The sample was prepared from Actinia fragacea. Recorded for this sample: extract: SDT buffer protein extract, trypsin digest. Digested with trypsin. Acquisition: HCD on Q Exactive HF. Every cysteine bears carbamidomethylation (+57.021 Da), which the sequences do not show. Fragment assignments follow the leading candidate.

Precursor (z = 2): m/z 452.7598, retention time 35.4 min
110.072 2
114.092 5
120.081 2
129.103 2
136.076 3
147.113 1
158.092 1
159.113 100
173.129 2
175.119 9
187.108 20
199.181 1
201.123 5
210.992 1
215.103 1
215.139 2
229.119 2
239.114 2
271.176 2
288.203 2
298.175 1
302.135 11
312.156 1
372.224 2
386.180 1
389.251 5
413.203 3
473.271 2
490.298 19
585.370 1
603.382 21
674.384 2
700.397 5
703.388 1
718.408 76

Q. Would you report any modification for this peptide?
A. None.

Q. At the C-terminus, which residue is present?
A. It is arginine (R).

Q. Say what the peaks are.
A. 175.119 (y(1) +R) | 288.203 (y(2) +L) | 389.251 (y(3) +T) | 490.298 (y(4) +T) | 603.382 (y(5) +L) | 718.408 (y(6) +D) | 187.108 (b(2) +SV) | 302.135 (b(3) +D) | 158.092 (y(1)-NH3) | 271.176 (y(2)-NH3) | 372.224 (y(3)-NH3) | 473.271 (y(4)-NH3) | 585.370 (y(5)-H2O) | 700.397 (y(6)-H2O) | 159.113 (a(2)) | 201.123 (int(DL-CO)) | 215.103 (int(VD)) | 215.139 (int(LT)) | 229.119 (int(DL))

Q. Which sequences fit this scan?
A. SVDLTTLR (high, 99%)